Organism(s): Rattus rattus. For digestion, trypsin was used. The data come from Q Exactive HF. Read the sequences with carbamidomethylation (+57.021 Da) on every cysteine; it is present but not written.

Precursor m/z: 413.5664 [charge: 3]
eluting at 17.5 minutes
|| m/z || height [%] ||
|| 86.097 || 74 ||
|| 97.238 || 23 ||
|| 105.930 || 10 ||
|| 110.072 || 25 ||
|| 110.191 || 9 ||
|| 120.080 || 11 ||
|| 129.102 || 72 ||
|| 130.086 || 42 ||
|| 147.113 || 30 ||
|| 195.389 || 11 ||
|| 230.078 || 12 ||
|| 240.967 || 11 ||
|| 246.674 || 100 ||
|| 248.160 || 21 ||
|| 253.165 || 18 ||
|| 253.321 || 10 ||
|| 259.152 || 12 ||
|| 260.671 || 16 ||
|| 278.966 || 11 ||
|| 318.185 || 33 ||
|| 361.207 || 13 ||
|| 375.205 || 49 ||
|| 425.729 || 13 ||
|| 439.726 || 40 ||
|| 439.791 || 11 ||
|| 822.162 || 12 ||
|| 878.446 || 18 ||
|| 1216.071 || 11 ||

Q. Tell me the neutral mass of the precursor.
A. 1237.677 Da, where the mass equals 3 times (m/z − 1.00728).

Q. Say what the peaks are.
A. 147.113 = y1 +K | 248.160 = y2 +T | 260.671 = b4++ | 318.185 = b5++ +D | 375.205 = b6++ +N | 878.446 = b7 +E | 439.726 = b7++ | 129.102 = y1-H2O | 130.086 = y1-NH3 | 253.165 = b2-NH3 | 230.078 = DN internal | 86.097 = immonium L/I | 110.072 = immonium H

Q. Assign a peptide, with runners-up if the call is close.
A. LRLHDNEITK
Probability correct: 0.99

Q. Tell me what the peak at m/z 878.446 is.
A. The peak at m/z 878.446 is b7: the first 7 residues (LRLHDNE), charge 1+.